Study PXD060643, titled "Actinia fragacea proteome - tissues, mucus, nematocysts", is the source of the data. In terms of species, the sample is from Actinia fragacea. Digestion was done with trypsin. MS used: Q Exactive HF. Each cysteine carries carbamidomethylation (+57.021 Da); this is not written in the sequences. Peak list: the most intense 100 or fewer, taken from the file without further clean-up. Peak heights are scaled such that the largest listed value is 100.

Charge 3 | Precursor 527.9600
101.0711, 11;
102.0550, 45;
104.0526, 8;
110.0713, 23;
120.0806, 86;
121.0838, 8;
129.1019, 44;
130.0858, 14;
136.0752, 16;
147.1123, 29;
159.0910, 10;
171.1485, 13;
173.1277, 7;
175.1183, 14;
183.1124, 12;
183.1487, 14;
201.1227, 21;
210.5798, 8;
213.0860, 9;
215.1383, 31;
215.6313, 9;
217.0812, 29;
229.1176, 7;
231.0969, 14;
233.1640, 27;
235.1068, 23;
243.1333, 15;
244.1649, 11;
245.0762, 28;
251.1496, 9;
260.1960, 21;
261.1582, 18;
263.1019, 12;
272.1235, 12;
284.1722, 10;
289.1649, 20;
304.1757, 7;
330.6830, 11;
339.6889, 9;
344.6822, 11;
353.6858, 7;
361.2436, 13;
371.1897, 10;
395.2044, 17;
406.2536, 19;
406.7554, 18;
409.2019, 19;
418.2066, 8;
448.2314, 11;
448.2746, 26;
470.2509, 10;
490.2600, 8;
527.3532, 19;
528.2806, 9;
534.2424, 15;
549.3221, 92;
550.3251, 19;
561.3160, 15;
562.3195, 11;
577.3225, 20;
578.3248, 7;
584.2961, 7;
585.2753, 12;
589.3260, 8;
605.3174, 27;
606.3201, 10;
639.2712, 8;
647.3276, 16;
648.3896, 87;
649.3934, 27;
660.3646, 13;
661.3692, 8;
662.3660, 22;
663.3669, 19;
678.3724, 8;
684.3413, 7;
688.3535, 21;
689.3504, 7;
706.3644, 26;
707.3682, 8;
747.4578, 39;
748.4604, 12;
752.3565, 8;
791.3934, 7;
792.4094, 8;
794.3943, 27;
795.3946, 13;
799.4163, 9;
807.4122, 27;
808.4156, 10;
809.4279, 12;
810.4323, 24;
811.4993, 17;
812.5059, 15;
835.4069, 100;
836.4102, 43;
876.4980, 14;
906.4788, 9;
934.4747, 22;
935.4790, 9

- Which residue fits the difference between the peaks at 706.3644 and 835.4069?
  The spacing comes out at 129.0425. That corresponds to glutamate (E), residue mass 129.0426.

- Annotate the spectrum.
  147.1123 → y1 +K
260.1960 → y2 +L
361.2436 → y3 +T
448.2746 → y4 +S
549.3221 → y5 +T
648.3896 → y6 +V
747.4578 → y7 +V
876.4980 → y8 +E
304.1757 → b2 +FR
605.3174 → b5 +GPF
706.3644 → b6 +T
353.6858 → b6^2
835.4069 → b7 +E
418.2066 → b7^2
934.4747 → b8 +V
129.1019 → y1-H2O
130.0858 → y1-NH3
688.3535 → b6-H2O
344.6822 → b6-H2O^2
409.2019 → b7-H2O^2
577.3225 → a5
678.3724 → a6
807.4122 → a7
906.4788 → a8
102.0550 → Imm-E
120.0806 → Imm-F
121.0838 → Imm-F+i
550.3251 → y5+i
578.3248 → a5+i
606.3201 → b5+i
649.3934 → y6+i
689.3504 → b6-H2O+i
707.3682 → b6+i
748.4604 → y7+i
808.4156 → a7+i
836.4102 → b7+i
935.4790 → b8+i

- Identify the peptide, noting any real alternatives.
  - FRGPFTEVVTSTLK: 0.99
Looks chimeric with: KADLEELKQELEVDWHK [z=4] - y2 284.1722, y3 470.2509, y4 585.2753, y5 684.3413, b7 799.4163